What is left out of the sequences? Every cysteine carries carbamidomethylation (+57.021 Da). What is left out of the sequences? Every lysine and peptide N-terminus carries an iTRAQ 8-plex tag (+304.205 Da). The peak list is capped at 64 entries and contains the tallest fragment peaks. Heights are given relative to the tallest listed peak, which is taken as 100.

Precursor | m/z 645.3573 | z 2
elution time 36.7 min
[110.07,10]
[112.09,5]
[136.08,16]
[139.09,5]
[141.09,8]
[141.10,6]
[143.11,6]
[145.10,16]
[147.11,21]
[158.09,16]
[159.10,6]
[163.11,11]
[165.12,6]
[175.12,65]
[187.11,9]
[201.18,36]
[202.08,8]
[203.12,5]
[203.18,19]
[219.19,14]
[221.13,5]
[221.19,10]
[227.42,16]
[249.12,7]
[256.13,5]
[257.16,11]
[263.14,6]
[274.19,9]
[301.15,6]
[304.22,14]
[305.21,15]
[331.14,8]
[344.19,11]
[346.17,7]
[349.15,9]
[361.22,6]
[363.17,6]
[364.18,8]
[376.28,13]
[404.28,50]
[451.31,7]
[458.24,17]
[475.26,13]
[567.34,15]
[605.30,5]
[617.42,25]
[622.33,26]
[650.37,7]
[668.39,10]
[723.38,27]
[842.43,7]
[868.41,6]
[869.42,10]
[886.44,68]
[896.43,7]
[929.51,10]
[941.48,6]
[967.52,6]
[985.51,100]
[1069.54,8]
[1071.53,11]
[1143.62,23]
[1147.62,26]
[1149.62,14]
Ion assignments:
ion	m/z
y1	175.12
y2	274.19
y3	361.22
y4	475.26
y5	622.33
y6	723.38
y7	886.44
b1	404.28
b2	567.34
b3	668.39
b5	929.51
y1-17	158.09
y2-17	257.16
y3-17	344.19
y4-17	458.24
y5-17	605.30
y7-17	869.42
b3-18	650.37
a1	376.28
internal-SV	187.11
internal-NS	202.08
internal-TF-28	221.13
internal-TF	249.12
internal-NSV	301.15
internal-FNS-18	331.14
internal-FNS	349.15
internal-TFN	363.17
immonium R-17	112.09
immonium Y	136.08
Assignment: VYTFNSVR
Est. probability: 0.99
Competing matches: nothing close
PTMs: only the fixed ones | Formula: C52[13C]7H92N15[15N]O16 | Calculated mass: 1288.7082 Da | Backbone bonds with an ion: 7 of 7 | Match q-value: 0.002 | Residues the ladder does not order: none

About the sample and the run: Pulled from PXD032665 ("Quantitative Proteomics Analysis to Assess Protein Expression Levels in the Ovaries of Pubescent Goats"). Sample: Capra hircus. Experimental condition: strain: Anhui white goat; material: ovary; itraq mix: prepubertal and pubertal ovaries. Proteins were digested with trypsin. Acquired on Q Exactive HF.